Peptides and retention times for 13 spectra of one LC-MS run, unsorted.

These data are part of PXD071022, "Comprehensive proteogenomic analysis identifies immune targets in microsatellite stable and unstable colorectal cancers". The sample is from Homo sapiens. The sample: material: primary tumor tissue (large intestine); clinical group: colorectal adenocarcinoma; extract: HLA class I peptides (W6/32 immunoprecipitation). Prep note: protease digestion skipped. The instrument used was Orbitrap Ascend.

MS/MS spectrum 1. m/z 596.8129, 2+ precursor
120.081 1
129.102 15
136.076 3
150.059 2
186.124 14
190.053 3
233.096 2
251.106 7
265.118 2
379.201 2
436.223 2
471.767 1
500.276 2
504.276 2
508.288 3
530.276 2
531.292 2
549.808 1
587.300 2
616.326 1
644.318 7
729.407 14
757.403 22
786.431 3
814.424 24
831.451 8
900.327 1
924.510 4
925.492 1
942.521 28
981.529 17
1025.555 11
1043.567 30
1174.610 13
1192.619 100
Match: RELMGGIGKTM
Confidence: very high, 99%
Competing matches: none in contention
Marked peaks:
120.081 1 n/a
129.102 15 n/a
136.076 3 n/a
150.059 2 y1
186.124 14 internal GK
190.053 3 n/a
233.096 2 y2-H2O
251.106 7 y2
265.118 2 n/a
379.201 2 y3
436.223 2 y4
471.767 1 b9++
500.276 2 n/a
504.276 2 n/a
508.288 3 n/a
530.276 2 b4
531.292 2 y5-H2O
549.808 1 n/a
587.300 2 b5
616.326 1 a6
644.318 7 b6
729.407 14 a7
757.403 22 b7
786.431 3 a8
814.424 24 b8
831.451 8 n/a
900.327 1 n/a
924.510 4 b9-H2O
925.492 1 b9-NH3
942.521 28 b9
981.529 17 n/a
1025.555 11 b10-H2O
1043.567 30 b10
1174.610 13 n/a
1192.619 100 precursor
Elution time: 54.3 minutes

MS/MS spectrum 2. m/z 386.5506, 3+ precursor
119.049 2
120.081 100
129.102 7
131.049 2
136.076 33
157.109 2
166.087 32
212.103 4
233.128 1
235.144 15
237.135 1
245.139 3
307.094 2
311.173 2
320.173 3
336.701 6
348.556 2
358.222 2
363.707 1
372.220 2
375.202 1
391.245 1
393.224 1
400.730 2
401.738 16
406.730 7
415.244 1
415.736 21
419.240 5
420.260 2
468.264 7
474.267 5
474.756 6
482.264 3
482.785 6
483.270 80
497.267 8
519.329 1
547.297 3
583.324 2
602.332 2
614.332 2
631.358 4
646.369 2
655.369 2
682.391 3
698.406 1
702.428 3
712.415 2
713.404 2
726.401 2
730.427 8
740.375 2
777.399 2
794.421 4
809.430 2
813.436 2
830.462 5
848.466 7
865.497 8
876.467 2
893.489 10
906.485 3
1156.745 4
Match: VYKKYPNVF
Confidence: high, 95%
Competing matches: none in contention
Marked peaks:
119.049 2 n/a
120.081 100 immonium F
129.102 7 n/a
131.049 2 n/a
136.076 33 immonium Y
157.109 2 n/a
166.087 32 y1
212.103 4 n/a
233.128 1 n/a
235.144 15 a2
237.135 1 n/a
245.139 3 n/a
307.094 2 n/a
311.173 2 internal PNV
320.173 3 n/a
336.701 6 n/a
348.556 2 n/a
358.222 2 n/a
363.707 1 n/a
372.220 2 n/a
375.202 1 n/a
391.245 1 n/a
393.224 1 n/a
400.730 2 n/a
401.738 16 n/a
406.730 7 n/a
415.244 1 n/a
415.736 21 n/a
419.240 5 n/a
420.260 2 internal YKK
468.264 7 n/a
474.267 5 n/a
474.756 6 n/a
482.264 3 n/a
482.785 6 n/a
483.270 80 n/a
497.267 8 n/a
519.329 1 b4
547.297 3 n/a
583.324 2 internal YKKY
602.332 2 n/a
614.332 2 n/a
631.358 4 n/a
646.369 2 n/a
655.369 2 n/a
682.391 3 b5
698.406 1 n/a
702.428 3 n/a
712.415 2 n/a
713.404 2 n/a
726.401 2 n/a
730.427 8 n/a
740.375 2 n/a
777.399 2 n/a
794.421 4 n/a
809.430 2 n/a
813.436 2 n/a
830.462 5 n/a
848.466 7 n/a
865.497 8 a7
876.467 2 b7-NH3
893.489 10 b7
906.485 3 n/a
1156.745 4 n/a
Elution time: 54.3 minutes

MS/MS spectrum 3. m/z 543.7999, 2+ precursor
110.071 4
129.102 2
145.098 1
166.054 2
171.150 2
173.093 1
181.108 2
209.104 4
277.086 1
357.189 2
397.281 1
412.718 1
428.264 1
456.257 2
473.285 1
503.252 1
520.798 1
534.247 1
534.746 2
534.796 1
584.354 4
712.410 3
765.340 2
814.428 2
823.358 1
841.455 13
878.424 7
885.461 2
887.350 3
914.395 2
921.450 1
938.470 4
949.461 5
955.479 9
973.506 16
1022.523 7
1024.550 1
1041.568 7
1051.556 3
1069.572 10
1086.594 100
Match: AERVKQENL
Confidence: very high, 99%
Competing matches: none in contention
Marked peaks:
110.071 4 n/a
129.102 2 n/a
145.098 1 n/a
166.054 2 n/a
171.150 2 n/a
173.093 1 a2
181.108 2 n/a
209.104 4 n/a
277.086 1 n/a
357.189 2 b3
397.281 1 n/a
412.718 1 b7-NH3++
428.264 1 a4
456.257 2 b4
473.285 1 n/a
503.252 1 y4
520.798 1 n/a
534.247 1 n/a
534.746 2 n/a
534.796 1 precursor-H2O++
584.354 4 b5
712.410 3 b6
765.340 2 n/a
814.428 2 n/a
823.358 1 n/a
841.455 13 b7
878.424 7 n/a
885.461 2 n/a
887.350 3 n/a
914.395 2 n/a
921.450 1 n/a
938.470 4 b8-NH3
949.461 5 n/a
955.479 9 n/a
973.506 16 n/a
1022.523 7 n/a
1024.550 1 n/a
1041.568 7 n/a
1051.556 3 n/a
1069.572 10 n/a
1086.594 100 precursor
Elution time: 20.8 minutes

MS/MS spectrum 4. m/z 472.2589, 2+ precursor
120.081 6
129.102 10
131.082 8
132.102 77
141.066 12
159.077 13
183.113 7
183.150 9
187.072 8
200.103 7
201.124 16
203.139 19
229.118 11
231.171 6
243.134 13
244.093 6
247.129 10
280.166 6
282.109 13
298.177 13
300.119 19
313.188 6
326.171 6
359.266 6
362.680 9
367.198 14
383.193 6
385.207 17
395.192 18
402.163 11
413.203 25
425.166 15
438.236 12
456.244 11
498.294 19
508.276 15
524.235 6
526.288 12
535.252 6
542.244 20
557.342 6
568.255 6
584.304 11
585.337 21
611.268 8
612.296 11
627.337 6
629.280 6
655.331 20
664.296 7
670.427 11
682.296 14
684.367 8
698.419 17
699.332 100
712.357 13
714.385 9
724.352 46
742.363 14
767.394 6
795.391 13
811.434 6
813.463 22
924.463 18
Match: ISPSALQDL
Confidence: high, 85%
Competing matches: SPISAQDLL (very low, 5%)
Another sequence also explains some of the peaks.
Marked peaks, assuming the first:
120.081 6 n/a
129.102 10 n/a
131.082 8 n/a
132.102 77 y1
141.066 12 n/a
159.077 13 n/a
183.113 7 b2-H2O
183.150 9 n/a
187.072 8 n/a
200.103 7 n/a
201.124 16 b2
203.139 19 n/a
229.118 11 y2-H2O
231.171 6 n/a
243.134 13 n/a
244.093 6 n/a
247.129 10 y2
280.166 6 b3-H2O
282.109 13 n/a
298.177 13 b3
300.119 19 n/a
313.188 6 internal ALQ
326.171 6 n/a
359.266 6 n/a
362.680 9 n/a
367.198 14 b4-H2O
383.193 6 n/a
385.207 17 b4
395.192 18 n/a
402.163 11 n/a
413.203 25 n/a
425.166 15 n/a
438.236 12 b5-H2O
456.244 11 b5
498.294 19 n/a
508.276 15 n/a
524.235 6 n/a
526.288 12 n/a
535.252 6 n/a
542.244 20 n/a
557.342 6 n/a
568.255 6 n/a
584.304 11 n/a
585.337 21 n/a
611.268 8 n/a
612.296 11 internal PSALQD
627.337 6 n/a
629.280 6 n/a
655.331 20 n/a
664.296 7 n/a
670.427 11 n/a
682.296 14 n/a
684.367 8 n/a
698.419 17 n/a
699.332 100 n/a
712.357 13 n/a
714.385 9 n/a
724.352 46 n/a
742.363 14 n/a
767.394 6 n/a
795.391 13 b8-NH3
811.434 6 n/a
813.463 22 n/a
924.463 18 n/a
Elution time: 87.9 minutes

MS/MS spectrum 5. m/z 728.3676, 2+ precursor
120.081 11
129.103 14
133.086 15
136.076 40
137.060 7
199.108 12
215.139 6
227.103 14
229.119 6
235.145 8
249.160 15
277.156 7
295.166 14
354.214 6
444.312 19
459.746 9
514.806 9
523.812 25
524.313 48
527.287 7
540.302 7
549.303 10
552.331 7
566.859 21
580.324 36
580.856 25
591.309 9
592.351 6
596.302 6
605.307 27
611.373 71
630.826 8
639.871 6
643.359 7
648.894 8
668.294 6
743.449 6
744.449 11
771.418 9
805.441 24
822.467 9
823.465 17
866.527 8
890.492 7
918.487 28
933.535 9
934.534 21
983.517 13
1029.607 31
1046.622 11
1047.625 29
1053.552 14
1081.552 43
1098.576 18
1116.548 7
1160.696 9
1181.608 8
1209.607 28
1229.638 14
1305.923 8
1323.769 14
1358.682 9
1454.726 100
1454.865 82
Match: PELFRQFYQLD
Confidence: very high, 99%
Competing matches: none in contention
Marked peaks:
120.081 11 immonium F
129.103 14 n/a
133.086 15 n/a
136.076 40 immonium Y
137.060 7 n/a
199.108 12 a2
215.139 6 n/a
227.103 14 b2
229.119 6 y2-H2O
235.145 8 n/a
249.160 15 n/a
277.156 7 n/a
295.166 14 n/a
354.214 6 n/a
444.312 19 n/a
459.746 9 b7++
514.806 9 n/a
523.812 25 n/a
524.313 48 n/a
527.287 7 n/a
540.302 7 n/a
549.303 10 n/a
552.331 7 n/a
566.859 21 n/a
580.324 36 n/a
580.856 25 n/a
591.309 9 n/a
592.351 6 n/a
596.302 6 b9-H2O++
605.307 27 b9++
611.373 71 n/a
630.826 8 n/a
639.871 6 n/a
643.359 7 b5
648.894 8 n/a
668.294 6 y5-NH3
743.449 6 n/a
744.449 11 n/a
771.418 9 b6
805.441 24 n/a
822.467 9 n/a
823.465 17 n/a
866.527 8 n/a
890.492 7 a7
918.487 28 b7
933.535 9 n/a
934.534 21 n/a
983.517 13 n/a
1029.607 31 n/a
1046.622 11 n/a
1047.625 29 n/a
1053.552 14 a8
1081.552 43 b8
1098.576 18 n/a
1116.548 7 y8
1160.696 9 n/a
1181.608 8 a9
1209.607 28 b9
1229.638 14 y9
1305.923 8 n/a
1323.769 14 n/a
1358.682 9 y10
1454.726 100 n/a
1454.865 82 n/a
Likely co-fragmented peptide: YRFLPQKIIYL, 2+, precursor 727.43. Ions: y2 295.17, b4 580.32, b6 805.44, b7 933.54, b8 1046.62
Elution time: 103.0 minutes

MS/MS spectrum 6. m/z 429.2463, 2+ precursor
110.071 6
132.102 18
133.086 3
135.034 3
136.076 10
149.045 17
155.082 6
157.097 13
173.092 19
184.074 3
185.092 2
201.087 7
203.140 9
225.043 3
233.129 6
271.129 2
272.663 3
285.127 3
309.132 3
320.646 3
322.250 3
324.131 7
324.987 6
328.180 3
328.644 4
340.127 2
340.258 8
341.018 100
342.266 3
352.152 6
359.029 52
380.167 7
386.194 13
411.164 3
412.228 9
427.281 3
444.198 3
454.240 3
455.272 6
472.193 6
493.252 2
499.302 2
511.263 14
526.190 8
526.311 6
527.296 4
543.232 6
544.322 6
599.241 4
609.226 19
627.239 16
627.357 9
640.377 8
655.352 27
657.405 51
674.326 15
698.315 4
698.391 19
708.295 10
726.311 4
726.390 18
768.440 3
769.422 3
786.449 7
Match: AEARVQAL
Confidence: high, 95%
Competing matches: none in contention
Marked peaks:
110.071 6 n/a
132.102 18 y1
133.086 3 n/a
135.034 3 n/a
136.076 10 n/a
149.045 17 n/a
155.082 6 n/a
157.097 13 n/a
173.092 19 a2
184.074 3 n/a
185.092 2 n/a
201.087 7 b2
203.140 9 y2
225.043 3 n/a
233.129 6 n/a
271.129 2 n/a
272.663 3 n/a
285.127 3 n/a
309.132 3 n/a
320.646 3 n/a
322.250 3 n/a
324.131 7 n/a
324.987 6 n/a
328.180 3 b6++
328.644 4 n/a
340.127 2 n/a
340.258 8 n/a
341.018 100 n/a
342.266 3 n/a
352.152 6 n/a
359.029 52 n/a
380.167 7 n/a
386.194 13 n/a
411.164 3 n/a
412.228 9 n/a
427.281 3 n/a
444.198 3 n/a
454.240 3 n/a
455.272 6 internal ARVQ
472.193 6 n/a
493.252 2 n/a
499.302 2 a5
511.263 14 n/a
526.190 8 n/a
526.311 6 n/a
527.296 4 b5
543.232 6 n/a
544.322 6 n/a
599.241 4 n/a
609.226 19 n/a
627.239 16 n/a
627.357 9 a6
640.377 8 y6-NH3
655.352 27 b6
657.405 51 y6
674.326 15 n/a
698.315 4 n/a
698.391 19 a7
708.295 10 n/a
726.311 4 n/a
726.390 18 b7
768.440 3 y7-H2O
769.422 3 y7-NH3
786.449 7 y7
Elution time: 35.6 minutes

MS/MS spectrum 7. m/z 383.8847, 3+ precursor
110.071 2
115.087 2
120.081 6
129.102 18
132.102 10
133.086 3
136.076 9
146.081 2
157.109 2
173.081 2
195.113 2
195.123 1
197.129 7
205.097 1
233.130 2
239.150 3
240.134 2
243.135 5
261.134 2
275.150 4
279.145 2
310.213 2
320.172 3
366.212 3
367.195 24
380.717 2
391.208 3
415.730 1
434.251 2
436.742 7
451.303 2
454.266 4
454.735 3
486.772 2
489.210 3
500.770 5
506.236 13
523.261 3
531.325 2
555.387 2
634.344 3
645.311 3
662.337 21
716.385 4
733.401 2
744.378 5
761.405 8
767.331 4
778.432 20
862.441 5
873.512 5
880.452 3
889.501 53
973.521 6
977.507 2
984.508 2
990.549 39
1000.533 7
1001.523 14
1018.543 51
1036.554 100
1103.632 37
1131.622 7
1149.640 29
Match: RYADRVKEL
Confidence: very high, 99%
Competing matches: none in contention
Marked peaks:
110.071 2 n/a
115.087 2 n/a
120.081 6 n/a
129.102 18 n/a
132.102 10 y1
133.086 3 n/a
136.076 9 immonium Y
146.081 2 n/a
157.109 2 n/a
173.081 2 n/a
195.113 2 n/a
195.123 1 y3++
197.129 7 n/a
205.097 1 n/a
233.130 2 n/a
239.150 3 n/a
240.134 2 n/a
243.135 5 y2-H2O
261.134 2 n/a
275.150 4 n/a
279.145 2 n/a
310.213 2 n/a
320.172 3 b2
366.212 3 n/a
367.195 24 n/a
380.717 2 n/a
391.208 3 b3
415.730 1 n/a
434.251 2 n/a
436.742 7 b7-NH3++
451.303 2 n/a
454.266 4 n/a
454.735 3 n/a
486.772 2 n/a
489.210 3 b4-NH3
500.770 5 b8-H2O++
506.236 13 b4
523.261 3 n/a
531.325 2 n/a
555.387 2 n/a
634.344 3 a5
645.311 3 b5-NH3
662.337 21 b5
716.385 4 n/a
733.401 2 n/a
744.378 5 b6-NH3
761.405 8 b6
767.331 4 n/a
778.432 20 n/a
862.441 5 n/a
873.512 5 n/a
880.452 3 n/a
889.501 53 b7
973.521 6 n/a
977.507 2 n/a
984.508 2 n/a
990.549 39 a8
1000.533 7 b8-H2O
1001.523 14 b8-NH3
1018.543 51 b8
1036.554 100 n/a
1103.632 37 n/a
1131.622 7 n/a
1149.640 29 precursor
Elution time: 35.1 minutes

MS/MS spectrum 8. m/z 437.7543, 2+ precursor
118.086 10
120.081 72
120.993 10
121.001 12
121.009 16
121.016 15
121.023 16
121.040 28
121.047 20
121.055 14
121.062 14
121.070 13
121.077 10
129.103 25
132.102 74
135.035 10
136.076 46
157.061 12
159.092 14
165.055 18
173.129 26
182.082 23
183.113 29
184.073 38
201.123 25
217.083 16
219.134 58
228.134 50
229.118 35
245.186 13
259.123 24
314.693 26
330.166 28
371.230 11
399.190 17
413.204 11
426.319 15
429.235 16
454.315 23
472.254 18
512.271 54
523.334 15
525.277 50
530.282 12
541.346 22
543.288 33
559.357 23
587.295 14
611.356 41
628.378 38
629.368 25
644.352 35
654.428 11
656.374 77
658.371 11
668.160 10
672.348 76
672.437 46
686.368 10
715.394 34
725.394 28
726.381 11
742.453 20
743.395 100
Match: SDLRALSL
Confidence: very high, 99%
Competing matches: none in contention
Marked peaks:
118.086 10 n/a
120.081 72 n/a
120.993 10 n/a
121.001 12 n/a
121.009 16 n/a
121.016 15 n/a
121.023 16 n/a
121.040 28 n/a
121.047 20 n/a
121.055 14 n/a
121.062 14 n/a
121.070 13 n/a
121.077 10 n/a
129.103 25 n/a
132.102 74 y1
135.035 10 n/a
136.076 46 n/a
157.061 12 n/a
159.092 14 n/a
165.055 18 n/a
173.129 26 n/a
182.082 23 n/a
183.113 29 n/a
184.073 38 n/a
201.123 25 y2-H2O
217.083 16 n/a
219.134 58 y2
228.134 50 n/a
229.118 35 n/a
245.186 13 n/a
259.123 24 n/a
314.693 26 n/a
330.166 28 n/a
371.230 11 n/a
399.190 17 n/a
413.204 11 n/a
426.319 15 n/a
429.235 16 precursor-NH3++
454.315 23 internal LRAL
472.254 18 b4
512.271 54 n/a
523.334 15 n/a
525.277 50 b5-H2O
530.282 12 n/a
541.346 22 y5-H2O
543.288 33 b5
559.357 23 y5
587.295 14 n/a
611.356 41 n/a
628.378 38 a6
629.368 25 n/a
644.352 35 n/a
654.428 11 y6-H2O
656.374 77 b6
658.371 11 n/a
668.160 10 n/a
672.348 76 n/a
672.437 46 y6
686.368 10 n/a
715.394 34 n/a
725.394 28 b7-H2O
726.381 11 b7-NH3
742.453 20 n/a
743.395 100 n/a
Elution time: 73.7 minutes

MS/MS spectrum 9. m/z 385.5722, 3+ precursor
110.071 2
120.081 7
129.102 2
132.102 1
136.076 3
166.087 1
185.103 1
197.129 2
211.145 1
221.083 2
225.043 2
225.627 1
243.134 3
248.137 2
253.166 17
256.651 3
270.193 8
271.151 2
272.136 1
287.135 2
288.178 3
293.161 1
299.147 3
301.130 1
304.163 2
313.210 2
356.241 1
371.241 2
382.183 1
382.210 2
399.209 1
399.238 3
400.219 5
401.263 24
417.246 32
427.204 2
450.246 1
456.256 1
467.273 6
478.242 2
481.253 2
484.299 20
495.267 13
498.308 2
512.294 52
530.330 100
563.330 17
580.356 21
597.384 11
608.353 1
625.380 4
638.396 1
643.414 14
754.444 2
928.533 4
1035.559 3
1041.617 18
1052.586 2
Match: IRNQIIREL
Confidence: very high, 99%
Competing matches: none in contention
Marked peaks:
110.071 2 n/a
120.081 7 n/a
129.102 2 n/a
132.102 1 y1
136.076 3 n/a
166.087 1 n/a
185.103 1 n/a
197.129 2 n/a
211.145 1 n/a
221.083 2 n/a
225.043 2 n/a
225.627 1 n/a
243.134 3 y2-H2O
248.137 2 b4-NH3++
253.166 17 b2-NH3
256.651 3 b4++
270.193 8 b2
271.151 2 internal RN
272.136 1 n/a
287.135 2 n/a
288.178 3 n/a
293.161 1 n/a
299.147 3 n/a
301.130 1 n/a
304.163 2 n/a
313.210 2 y5-H2O++
356.241 1 a3
371.241 2 n/a
382.183 1 n/a
382.210 2 n/a
399.209 1 internal RNQ
399.238 3 y3-H2O
400.219 5 y3-NH3
401.263 24 n/a
417.246 32 y3
427.204 2 n/a
450.246 1 n/a
456.256 1 n/a
467.273 6 n/a
478.242 2 n/a
481.253 2 n/a
484.299 20 a4
495.267 13 b4-NH3
498.308 2 n/a
512.294 52 b4
530.330 100 y4
563.330 17 n/a
580.356 21 n/a
597.384 11 a5
608.353 1 b5-NH3
625.380 4 b5
638.396 1 n/a
643.414 14 y5
754.444 2 y6-NH3
928.533 4 n/a
1035.559 3 n/a
1041.617 18 y8
1052.586 2 n/a
Elution time: 58.2 minutes

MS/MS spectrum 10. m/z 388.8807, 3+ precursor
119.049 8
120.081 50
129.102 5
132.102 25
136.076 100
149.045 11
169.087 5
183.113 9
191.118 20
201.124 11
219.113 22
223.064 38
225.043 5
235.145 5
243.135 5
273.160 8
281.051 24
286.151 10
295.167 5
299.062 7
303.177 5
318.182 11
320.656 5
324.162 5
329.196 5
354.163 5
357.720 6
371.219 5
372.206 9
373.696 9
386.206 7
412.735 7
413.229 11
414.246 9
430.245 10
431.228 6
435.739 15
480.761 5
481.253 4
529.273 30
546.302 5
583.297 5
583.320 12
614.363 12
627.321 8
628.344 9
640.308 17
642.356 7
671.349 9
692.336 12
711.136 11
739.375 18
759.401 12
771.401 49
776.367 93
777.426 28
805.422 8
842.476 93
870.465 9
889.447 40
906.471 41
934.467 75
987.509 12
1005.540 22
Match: REKDLEVYL
Confidence: very high, 99%
Competing matches: none in contention
Marked peaks:
119.049 8 n/a
120.081 50 n/a
129.102 5 n/a
132.102 25 y1
136.076 100 immonium Y
149.045 11 n/a
169.087 5 n/a
183.113 9 n/a
191.118 20 n/a
201.124 11 n/a
219.113 22 n/a
223.064 38 n/a
225.043 5 n/a
235.145 5 n/a
243.135 5 n/a
273.160 8 n/a
281.051 24 n/a
286.151 10 b2
295.167 5 y2
299.062 7 n/a
303.177 5 n/a
318.182 11 n/a
320.656 5 n/a
324.162 5 n/a
329.196 5 n/a
354.163 5 n/a
357.720 6 n/a
371.219 5 n/a
372.206 9 n/a
373.696 9 n/a
386.206 7 b6++
412.735 7 n/a
413.229 11 n/a
414.246 9 b3
430.245 10 n/a
431.228 6 n/a
435.739 15 b7++
480.761 5 n/a
481.253 4 n/a
529.273 30 b4
546.302 5 n/a
583.297 5 n/a
583.320 12 n/a
614.363 12 a5
627.321 8 n/a
628.344 9 n/a
640.308 17 n/a
642.356 7 b5
671.349 9 n/a
692.336 12 n/a
711.136 11 n/a
739.375 18 n/a
759.401 12 n/a
771.401 49 b6
776.367 93 n/a
777.426 28 n/a
805.422 8 n/a
842.476 93 a7
870.465 9 b7
889.447 40 n/a
906.471 41 n/a
934.467 75 n/a
987.509 12 n/a
1005.540 22 n/a
Elution time: 66.7 minutes

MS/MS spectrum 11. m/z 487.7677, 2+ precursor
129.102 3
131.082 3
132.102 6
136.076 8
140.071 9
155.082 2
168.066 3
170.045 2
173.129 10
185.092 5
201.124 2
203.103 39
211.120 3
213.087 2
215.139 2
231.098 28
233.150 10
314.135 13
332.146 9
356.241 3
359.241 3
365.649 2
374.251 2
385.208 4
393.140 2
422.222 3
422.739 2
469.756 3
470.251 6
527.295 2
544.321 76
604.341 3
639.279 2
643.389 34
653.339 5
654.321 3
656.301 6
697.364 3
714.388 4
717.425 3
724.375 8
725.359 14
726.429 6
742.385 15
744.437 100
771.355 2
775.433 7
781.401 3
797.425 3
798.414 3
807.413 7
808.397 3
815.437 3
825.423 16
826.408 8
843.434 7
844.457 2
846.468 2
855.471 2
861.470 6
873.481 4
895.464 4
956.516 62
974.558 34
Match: TETVGQRAL
Confidence: very high, 99%
Competing matches: none in contention
Marked peaks:
129.102 3 n/a
131.082 3 n/a
132.102 6 y1
136.076 8 n/a
140.071 9 n/a
155.082 2 n/a
168.066 3 n/a
170.045 2 n/a
173.129 10 internal TV-CO
185.092 5 n/a
201.124 2 internal TV
203.103 39 a2
211.120 3 n/a
213.087 2 b2-H2O
215.139 2 n/a
231.098 28 b2
233.150 10 n/a
314.135 13 b3-H2O
332.146 9 b3
356.241 3 n/a
359.241 3 y3
365.649 2 n/a
374.251 2 n/a
385.208 4 n/a
393.140 2 n/a
422.222 3 b8++
422.739 2 n/a
469.756 3 n/a
470.251 6 n/a
527.295 2 y5-NH3
544.321 76 y5
604.341 3 n/a
639.279 2 n/a
643.389 34 y6
653.339 5 n/a
654.321 3 n/a
656.301 6 n/a
697.364 3 n/a
714.388 4 n/a
717.425 3 n/a
724.375 8 n/a
725.359 14 n/a
726.429 6 y7-H2O
742.385 15 n/a
744.437 100 y7
771.355 2 n/a
775.433 7 n/a
781.401 3 n/a
797.425 3 n/a
798.414 3 n/a
807.413 7 n/a
808.397 3 n/a
815.437 3 a8
825.423 16 b8-H2O
826.408 8 b8-NH3
843.434 7 b8
844.457 2 n/a
846.468 2 n/a
855.471 2 y8-H2O
861.470 6 n/a
873.481 4 y8
895.464 4 n/a
956.516 62 n/a
974.558 34 n/a
Elution time: 34.2 minutes

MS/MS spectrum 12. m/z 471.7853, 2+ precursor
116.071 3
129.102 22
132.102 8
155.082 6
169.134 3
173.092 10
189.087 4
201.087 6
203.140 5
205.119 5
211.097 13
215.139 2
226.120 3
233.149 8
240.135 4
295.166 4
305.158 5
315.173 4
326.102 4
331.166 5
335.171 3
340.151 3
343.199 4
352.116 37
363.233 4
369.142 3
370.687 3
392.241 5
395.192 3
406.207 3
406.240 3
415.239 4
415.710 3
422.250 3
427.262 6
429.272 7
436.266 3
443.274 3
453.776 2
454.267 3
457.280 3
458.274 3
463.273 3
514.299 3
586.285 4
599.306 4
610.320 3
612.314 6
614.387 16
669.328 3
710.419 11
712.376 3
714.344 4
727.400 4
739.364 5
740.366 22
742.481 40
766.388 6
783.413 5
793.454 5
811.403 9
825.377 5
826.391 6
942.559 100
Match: AEKGKPVTL
Confidence: very high, 99%
Competing matches: none in contention
Marked peaks:
116.071 3 n/a
129.102 22 n/a
132.102 8 y1
155.082 6 n/a
169.134 3 n/a
173.092 10 a2
189.087 4 n/a
201.087 6 b2
203.140 5 n/a
205.119 5 n/a
211.097 13 n/a
215.139 2 y2-H2O
226.120 3 n/a
233.149 8 y2
240.135 4 n/a
295.166 4 n/a
305.158 5 n/a
315.173 4 n/a
326.102 4 n/a
331.166 5 n/a
335.171 3 n/a
340.151 3 n/a
343.199 4 n/a
352.116 37 n/a
363.233 4 y7-NH3++
369.142 3 n/a
370.687 3 n/a
392.241 5 n/a
395.192 3 n/a
406.207 3 n/a
406.240 3 b8++
415.239 4 n/a
415.710 3 n/a
422.250 3 n/a
427.262 6 y8-H2O++
429.272 7 y4
436.266 3 y8++
443.274 3 n/a
453.776 2 n/a
454.267 3 n/a
457.280 3 n/a
458.274 3 n/a
463.273 3 precursor-NH3++
514.299 3 b5
586.285 4 n/a
599.306 4 n/a
610.320 3 n/a
612.314 6 n/a
614.387 16 y6
669.328 3 n/a
710.419 11 b7
712.376 3 n/a
714.344 4 n/a
727.400 4 n/a
739.364 5 n/a
740.366 22 n/a
742.481 40 y7
766.388 6 n/a
783.413 5 n/a
793.454 5 b8-H2O
811.403 9 n/a
825.377 5 n/a
826.391 6 n/a
942.559 100 precursor
Elution time: 25.5 minutes

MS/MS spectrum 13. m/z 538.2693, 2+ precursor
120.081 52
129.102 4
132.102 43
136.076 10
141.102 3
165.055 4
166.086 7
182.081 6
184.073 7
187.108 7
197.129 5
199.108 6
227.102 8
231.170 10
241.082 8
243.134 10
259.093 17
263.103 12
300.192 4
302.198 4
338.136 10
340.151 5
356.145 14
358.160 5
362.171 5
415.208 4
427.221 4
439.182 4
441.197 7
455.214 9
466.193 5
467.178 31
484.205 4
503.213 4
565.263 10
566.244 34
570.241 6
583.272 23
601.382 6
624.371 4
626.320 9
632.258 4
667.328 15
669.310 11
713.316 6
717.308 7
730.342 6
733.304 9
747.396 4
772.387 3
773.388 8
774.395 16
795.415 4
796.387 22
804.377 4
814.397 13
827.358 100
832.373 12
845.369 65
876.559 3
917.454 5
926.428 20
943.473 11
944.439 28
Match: QPEEVFDVL
Confidence: very high, 99%
Competing matches: none in contention
Marked peaks:
120.081 52 immonium F
129.102 4 n/a
132.102 43 y1
136.076 10 n/a
141.102 3 n/a
165.055 4 n/a
166.086 7 n/a
182.081 6 n/a
184.073 7 n/a
187.108 7 n/a
197.129 5 n/a
199.108 6 internal PE-CO
227.102 8 internal PE
231.170 10 y2
241.082 8 internal EE-H2O
243.134 10 n/a
259.093 17 internal EE
263.103 12 internal FD
300.192 4 n/a
302.198 4 n/a
338.136 10 b3-NH3
340.151 5 internal EEV-H2O
356.145 14 internal PEE
358.160 5 internal EEV
362.171 5 internal VFD
415.208 4 n/a
427.221 4 n/a
439.182 4 n/a
441.197 7 n/a
455.214 9 internal PEEV
466.193 5 b4-H2O
467.178 31 b4-NH3
484.205 4 b4
503.213 4 n/a
565.263 10 b5-H2O
566.244 34 b5-NH3
570.241 6 n/a
583.272 23 b5
601.382 6 n/a
624.371 4 n/a
626.320 9 n/a
632.258 4 n/a
667.328 15 n/a
669.310 11 n/a
713.316 6 b6-NH3
717.308 7 internal PEEVFD
730.342 6 b6
733.304 9 n/a
747.396 4 n/a
772.387 3 n/a
773.388 8 n/a
774.395 16 n/a
795.415 4 n/a
796.387 22 n/a
804.377 4 n/a
814.397 13 n/a
827.358 100 b7-H2O
832.373 12 n/a
845.369 65 b7
876.559 3 n/a
917.454 5 n/a
926.428 20 b8-H2O
943.473 11 n/a
944.439 28 b8
Elution time: 105.8 minutes